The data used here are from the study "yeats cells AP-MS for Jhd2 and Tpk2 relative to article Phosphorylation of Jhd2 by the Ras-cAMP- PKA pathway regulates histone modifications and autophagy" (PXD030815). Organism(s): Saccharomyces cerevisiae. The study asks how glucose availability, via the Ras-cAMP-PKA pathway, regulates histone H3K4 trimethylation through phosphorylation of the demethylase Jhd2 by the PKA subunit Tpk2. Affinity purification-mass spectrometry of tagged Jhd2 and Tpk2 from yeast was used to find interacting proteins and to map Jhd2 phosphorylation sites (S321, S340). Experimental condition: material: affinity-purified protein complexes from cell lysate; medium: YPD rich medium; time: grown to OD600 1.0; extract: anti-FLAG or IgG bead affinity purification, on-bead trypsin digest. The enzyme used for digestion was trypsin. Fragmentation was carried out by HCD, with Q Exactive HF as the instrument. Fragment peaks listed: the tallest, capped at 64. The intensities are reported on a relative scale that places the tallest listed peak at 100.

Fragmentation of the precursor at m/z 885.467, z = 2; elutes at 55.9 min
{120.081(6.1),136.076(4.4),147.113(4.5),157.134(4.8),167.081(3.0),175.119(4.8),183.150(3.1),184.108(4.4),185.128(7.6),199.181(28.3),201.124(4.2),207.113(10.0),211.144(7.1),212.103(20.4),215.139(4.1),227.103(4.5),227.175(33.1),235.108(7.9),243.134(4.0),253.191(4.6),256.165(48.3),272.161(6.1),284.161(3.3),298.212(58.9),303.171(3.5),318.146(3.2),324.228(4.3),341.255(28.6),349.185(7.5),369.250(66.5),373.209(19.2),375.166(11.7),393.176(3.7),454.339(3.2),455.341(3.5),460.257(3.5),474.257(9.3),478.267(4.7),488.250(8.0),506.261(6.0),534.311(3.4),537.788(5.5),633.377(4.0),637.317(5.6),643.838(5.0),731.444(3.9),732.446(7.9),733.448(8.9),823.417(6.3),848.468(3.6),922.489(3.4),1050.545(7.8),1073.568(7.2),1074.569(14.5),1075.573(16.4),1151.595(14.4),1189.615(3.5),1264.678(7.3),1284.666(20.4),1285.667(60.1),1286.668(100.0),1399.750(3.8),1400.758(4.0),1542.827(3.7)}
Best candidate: SFTGLITGAVSVYTPEK
Certainty: secure, 99%
PTMs: none; Calculated mass: 1768.9247 Da; Peptide ends: one end was not made by the enzyme
Annotated peaks: 120.081 [immonium F], 136.076 [immonium Y], 147.113 [y1], 207.113 [a2], 235.108 [b2], 318.146 [b3-H2O], 373.209 [y3], 375.166 [b4-H2O], 393.176 [b4], 474.257 [y4], 478.267 [a5], 488.250 [b5-H2O], 506.261 [b5], 637.317 [y5], 823.417 [y7], 922.489 [y8], 1050.545 [y10], 1151.595 [y11], 1264.678 [y12]